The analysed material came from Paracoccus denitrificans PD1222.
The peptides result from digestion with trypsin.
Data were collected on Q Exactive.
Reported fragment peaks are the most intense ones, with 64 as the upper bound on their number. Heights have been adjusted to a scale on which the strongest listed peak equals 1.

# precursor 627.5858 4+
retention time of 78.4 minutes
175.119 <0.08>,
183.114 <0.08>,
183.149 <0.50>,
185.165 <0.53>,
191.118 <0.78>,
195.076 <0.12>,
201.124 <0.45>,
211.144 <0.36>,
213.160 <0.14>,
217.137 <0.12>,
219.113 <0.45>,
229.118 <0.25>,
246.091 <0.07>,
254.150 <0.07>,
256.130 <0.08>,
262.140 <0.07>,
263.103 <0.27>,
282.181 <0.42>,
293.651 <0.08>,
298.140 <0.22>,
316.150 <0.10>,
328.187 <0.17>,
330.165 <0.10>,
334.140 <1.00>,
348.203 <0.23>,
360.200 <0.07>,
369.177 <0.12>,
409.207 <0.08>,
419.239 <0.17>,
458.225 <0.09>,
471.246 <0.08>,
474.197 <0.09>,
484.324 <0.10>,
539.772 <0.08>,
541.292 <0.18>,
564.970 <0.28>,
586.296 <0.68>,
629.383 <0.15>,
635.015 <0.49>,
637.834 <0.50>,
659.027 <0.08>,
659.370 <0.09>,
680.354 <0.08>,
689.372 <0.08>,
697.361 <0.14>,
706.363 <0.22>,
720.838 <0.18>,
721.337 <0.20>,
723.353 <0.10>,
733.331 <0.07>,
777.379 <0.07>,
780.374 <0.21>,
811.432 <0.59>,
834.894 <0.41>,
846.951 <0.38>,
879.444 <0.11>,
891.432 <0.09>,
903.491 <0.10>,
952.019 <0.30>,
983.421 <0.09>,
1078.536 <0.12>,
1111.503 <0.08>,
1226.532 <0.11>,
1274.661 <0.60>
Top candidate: AFDLSAPIAPLHPVAQVGHPEQGR (confident, 99%)
Elemental formula: C113H175N33O32; From protein: Fumarylacetoacetate (FAA) hydrolase (Pden_0173, A1AYE5); Protein positions: 133-156; Protein's organism: Paracoccus denitrificans; Neutral mass: 2506.314 Da
Peak identities: y1 (175.119), internal LS-18 (183.114), internal PI-28 (183.149), a2 (191.118), internal LS (201.124), internal PI (211.144), b2 (219.113), internal DL (229.118), internal SAP (256.130), internal FD (263.103), internal API (282.181), y5^2+ (293.651), internal DLS-18 (298.140), internal DLS (316.150), b3 (334.140), internal PLH (348.203), y3 (360.200), internal APLH (419.239), y13^3+ (471.246), y10^2+ (539.772), y15^3+ (541.292), y16^3+ (564.970), y5 (586.296), y18^3+ (635.015), y12^2+ (637.834), y13-18^2+ (697.361), y13^2+ (706.363), y6 (723.353), y7 (780.374), y15^2+ (811.432), y16^2+ (846.951), y8 (879.444), y17^2+ (903.491), y18^2+ (952.019), y10 (1078.536), y12 (1274.661)
Further peaks fit a co-eluting peptide: VIDITLDKDEQAMFDK/3 at m/z 627.65, with b2 (213.160), y2 (262.140), b3 (328.187), y3 (409.207), y8 (983.421), y9 (1111.503), y10 (1226.532)